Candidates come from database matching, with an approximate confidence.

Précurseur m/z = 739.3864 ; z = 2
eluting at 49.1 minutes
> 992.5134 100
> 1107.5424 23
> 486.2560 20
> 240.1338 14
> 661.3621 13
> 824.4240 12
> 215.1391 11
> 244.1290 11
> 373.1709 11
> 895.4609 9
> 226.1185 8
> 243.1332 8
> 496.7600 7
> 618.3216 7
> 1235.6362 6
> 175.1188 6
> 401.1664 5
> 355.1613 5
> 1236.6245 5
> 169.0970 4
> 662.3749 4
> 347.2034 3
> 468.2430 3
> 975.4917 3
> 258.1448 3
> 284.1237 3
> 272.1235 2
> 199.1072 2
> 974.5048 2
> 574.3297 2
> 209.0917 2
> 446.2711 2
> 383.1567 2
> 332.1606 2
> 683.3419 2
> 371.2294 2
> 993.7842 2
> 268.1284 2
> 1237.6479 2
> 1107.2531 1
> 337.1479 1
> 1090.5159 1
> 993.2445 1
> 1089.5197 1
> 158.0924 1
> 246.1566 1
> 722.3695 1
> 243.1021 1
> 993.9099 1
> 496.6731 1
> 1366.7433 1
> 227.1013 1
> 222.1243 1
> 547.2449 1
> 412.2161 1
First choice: IEKDPAYSQVTAR
Assignment confidence: 99%
Mods: none; Monoisotopic mass: 1476.7573 Da; Explained intensity: 86%; From protein: Ribonucleoside-diphosphate reductase (nrdA, Q1LIR6)
Matched peaks: 175.1188 (y1), 246.1566 (y2), 347.2034 (y3), 446.2711 (y4), 574.3297 (y5), 661.3621 (y6), 824.4240 (y7), 895.4609 (y8), 992.5134 (y9), 496.7600 (y9^2+), 1107.5424 (y10), 1235.6362 (y11), 618.3216 (y11^2+), 243.1332 (b2), 371.2294 (b3), 486.2560 (b4), 158.0924 (y1-NH3), 974.5048 (y9-H2O), 975.4917 (y9-NH3), 1090.5159 (y10-NH3), 468.2430 (b4-H2O), 215.1391 (a2), 169.0970 (int(PA)), 240.1338 (int(EK-H2O)), 244.1290 (int(KD)), 258.1448 (int(EK)), 284.1237 (int(DPA)), 332.1606 (int(PAY)), 355.1613 (int(EKD-H2O)), 373.1709 (int(EKD)), 412.2161 (int(KDPA))

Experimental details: Sample organism: Cupriavidus metallidurans CH34. Sample details: medium: Tris-buffered mineral salt medium with sodium gluconate. Protease for the digest: trypsin. Note that the data were acquired on Orbitrap Exploris 480 with HCD fragmentation.